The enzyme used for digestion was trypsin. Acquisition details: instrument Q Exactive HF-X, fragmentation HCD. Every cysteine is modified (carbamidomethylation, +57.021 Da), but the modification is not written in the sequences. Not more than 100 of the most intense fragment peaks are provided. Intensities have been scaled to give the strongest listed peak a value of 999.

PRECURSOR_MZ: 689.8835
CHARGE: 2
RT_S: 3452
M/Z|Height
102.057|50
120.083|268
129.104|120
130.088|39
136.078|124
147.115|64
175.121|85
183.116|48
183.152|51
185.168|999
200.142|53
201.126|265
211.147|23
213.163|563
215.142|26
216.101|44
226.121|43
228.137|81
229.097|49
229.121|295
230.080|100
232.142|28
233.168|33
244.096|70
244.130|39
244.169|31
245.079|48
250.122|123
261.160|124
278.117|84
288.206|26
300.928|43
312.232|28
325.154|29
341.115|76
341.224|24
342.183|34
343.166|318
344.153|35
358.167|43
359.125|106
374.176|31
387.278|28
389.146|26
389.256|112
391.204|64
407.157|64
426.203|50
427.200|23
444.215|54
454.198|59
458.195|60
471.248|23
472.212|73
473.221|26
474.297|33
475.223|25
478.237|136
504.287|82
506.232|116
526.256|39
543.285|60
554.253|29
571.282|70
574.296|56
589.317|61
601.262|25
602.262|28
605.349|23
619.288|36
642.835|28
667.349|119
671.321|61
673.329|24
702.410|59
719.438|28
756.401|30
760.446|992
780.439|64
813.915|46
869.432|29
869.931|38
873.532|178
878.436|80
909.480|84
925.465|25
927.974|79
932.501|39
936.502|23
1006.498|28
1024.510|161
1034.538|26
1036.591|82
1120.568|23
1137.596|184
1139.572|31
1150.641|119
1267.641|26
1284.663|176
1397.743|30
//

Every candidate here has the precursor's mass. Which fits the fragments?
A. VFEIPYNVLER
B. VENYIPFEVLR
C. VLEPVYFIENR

B
A count of matched b and y ions gives 1 for A, 10 for B and 2 for C.

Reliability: confident, 99%
Fragment annotation: y6 (760.45); b3 (343.17); b2 (229.12); imm. F (120.08); a2 (201.13); y7 (873.53); a4 (478.24); imm. Y (136.08); y9 (1150.64); b4 (506.23); y1 (175.12); y8 (1036.59); int NYI (391.20); imm. E (102.06); int PFE (374.18); b3-H2O (325.15); y3 (387.28); y2 (288.21)